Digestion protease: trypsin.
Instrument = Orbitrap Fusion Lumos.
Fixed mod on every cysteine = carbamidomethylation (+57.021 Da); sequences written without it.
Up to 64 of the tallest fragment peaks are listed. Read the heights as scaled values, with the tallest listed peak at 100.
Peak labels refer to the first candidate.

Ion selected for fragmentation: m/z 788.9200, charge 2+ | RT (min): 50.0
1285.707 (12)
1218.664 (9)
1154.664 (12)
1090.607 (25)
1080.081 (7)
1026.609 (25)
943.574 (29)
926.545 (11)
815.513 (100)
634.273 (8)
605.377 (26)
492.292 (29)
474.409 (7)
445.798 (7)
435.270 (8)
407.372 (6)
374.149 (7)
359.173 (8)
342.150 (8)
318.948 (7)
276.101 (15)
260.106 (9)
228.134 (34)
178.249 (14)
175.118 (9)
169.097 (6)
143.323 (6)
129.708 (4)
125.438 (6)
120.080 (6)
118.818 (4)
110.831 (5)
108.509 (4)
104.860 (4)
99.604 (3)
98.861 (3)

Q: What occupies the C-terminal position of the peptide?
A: That is arginine (R).

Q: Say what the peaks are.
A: 175.12: y1 +R | 435.27: y3 +LF | 492.29: y4 +G | 605.38: y5 +L | 815.51: y7 +PI | 943.57: y8 +Q | 1090.61: y9 +M[+15.9949] | 1218.66: y10 +Q | 228.13: b2 +IN | 359.17: b3 +M | 634.27: b5 +QM[+15.9949] | 926.55: y8-NH3 | 1026.61: y9-CH4SO | 1154.66: y10-CH4SO | 1285.71: y11-CH4SO | 342.15: b3-NH3 | 260.11: MQ internal | 276.10: QM[+15.9949] internal | 374.15: NMQ internal | 120.08: immonium F

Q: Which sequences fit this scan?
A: INMQM[+15.9949]QPILGLFR
Confidence in the match: almost certain
Other contenders: none found